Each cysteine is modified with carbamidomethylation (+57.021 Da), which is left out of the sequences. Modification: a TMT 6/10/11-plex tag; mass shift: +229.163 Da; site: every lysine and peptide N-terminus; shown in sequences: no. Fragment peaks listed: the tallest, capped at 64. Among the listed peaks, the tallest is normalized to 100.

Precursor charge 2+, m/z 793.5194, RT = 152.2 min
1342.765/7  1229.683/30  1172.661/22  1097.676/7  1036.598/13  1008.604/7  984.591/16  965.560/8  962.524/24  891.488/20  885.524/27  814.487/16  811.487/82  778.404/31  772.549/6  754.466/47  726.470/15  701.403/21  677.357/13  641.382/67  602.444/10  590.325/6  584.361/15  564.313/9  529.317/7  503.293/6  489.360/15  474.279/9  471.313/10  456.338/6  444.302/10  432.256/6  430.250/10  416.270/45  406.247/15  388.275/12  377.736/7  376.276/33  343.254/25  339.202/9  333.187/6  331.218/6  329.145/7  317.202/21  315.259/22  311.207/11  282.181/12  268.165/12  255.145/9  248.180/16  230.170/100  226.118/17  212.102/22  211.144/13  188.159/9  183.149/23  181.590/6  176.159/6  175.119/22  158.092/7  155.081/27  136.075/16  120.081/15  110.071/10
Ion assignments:
y1 +K 376.276
y2 +L 489.360
y3 +I 602.444
y5 +AV 772.549
b1 +I 343.254
b2 +Q 471.313
b4 +TE 701.403
b5 +L 814.487
b6 +A 885.524
b7 +V 984.591
b8 +I 1097.676
a1 315.259
tag ion 230.170
Peptide matches:
  IQTELAVILK (99%)
Modified residues: only the fixed ones | Chemical formula: C68[13C]8H134N14[15N]2O19 | Share of listed intensity explained: 27% | Backbone bonds with an ion: 8 of 9 | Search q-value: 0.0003 | Organism: Sus scrofa | Residues the ladder does not order: T3-E4

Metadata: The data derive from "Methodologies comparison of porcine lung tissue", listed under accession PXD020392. Origin (species): Sus scrofa domesticus. The study compares lung proteomes of control pigs and pigs that breathed hydrogen sulfide, using this as a test case for MS2, SPS-MS3 and real-time-search MS3 acquisition of TMT-labelled peptides. All conditions are pooled in one TMT 11-plex, so each run holds a mix of control and H2S samples and differs only in acquisition method. Sample details: material: lung tissue; tmt mix: control and hydrogen sulfide inhalation lung samples; fraction: fraction 4. The digesting enzyme was trypsin. Which instrument and fragmentation? Orbitrap Fusion Lumos and HCD.